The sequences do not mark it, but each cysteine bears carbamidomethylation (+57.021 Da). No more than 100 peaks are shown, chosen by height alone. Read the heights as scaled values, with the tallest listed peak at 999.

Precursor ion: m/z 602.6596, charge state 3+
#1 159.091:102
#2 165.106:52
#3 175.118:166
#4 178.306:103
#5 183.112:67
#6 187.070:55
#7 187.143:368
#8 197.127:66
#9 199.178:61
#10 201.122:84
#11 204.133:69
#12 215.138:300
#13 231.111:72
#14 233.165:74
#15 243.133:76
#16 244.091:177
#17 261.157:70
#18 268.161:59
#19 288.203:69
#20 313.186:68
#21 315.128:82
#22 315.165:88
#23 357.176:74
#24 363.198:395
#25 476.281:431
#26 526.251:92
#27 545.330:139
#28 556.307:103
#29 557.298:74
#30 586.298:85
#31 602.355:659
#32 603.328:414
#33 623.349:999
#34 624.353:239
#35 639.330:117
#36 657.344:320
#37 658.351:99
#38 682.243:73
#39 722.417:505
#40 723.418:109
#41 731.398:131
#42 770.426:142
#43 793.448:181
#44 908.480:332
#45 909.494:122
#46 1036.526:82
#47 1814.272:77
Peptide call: TLLEEAIQDAVFLSTR
Match confidence: firm
Molecular formula: C80H132N20O27
Calculated mass: 1804.9571 Da
Error: -0.1 ppm
Share of listed intensity explained: 67%
Cleavages seen: 10 of 15
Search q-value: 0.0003
Neutral mass: 1804.957 Da
Fragment annotation:
- y1, 175.118
- internal-LS-H2O, 183.112
- internal-DA, 187.070
- a2, 187.143
- b2-H2O, 197.127
- internal-LS, 201.122
- b2, 215.138
- internal-FL-CO, 233.165
- internal-LE, 243.133
- internal-QD, 244.091
- internal-FL, 261.157
- internal-AIQ, 313.186
- internal-QDA, 315.128
- internal-IQD, 357.176
- y3, 363.198
- y4, 476.281
- y5, 623.349
- y5+i, 624.353
- b6-H2O, 639.330
- b6, 657.344
- b6+i, 658.351
- y6, 722.417
- y6+i, 723.418
- b7, 770.426
- y7, 793.448
- y8, 908.480

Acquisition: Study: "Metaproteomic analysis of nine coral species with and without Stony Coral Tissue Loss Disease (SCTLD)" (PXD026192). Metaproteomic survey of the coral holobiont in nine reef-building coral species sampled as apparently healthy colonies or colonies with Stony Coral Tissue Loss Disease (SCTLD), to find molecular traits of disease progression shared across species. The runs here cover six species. The digest was prepared with trypsin. Mass spectrometer used: Orbitrap Fusion Lumos.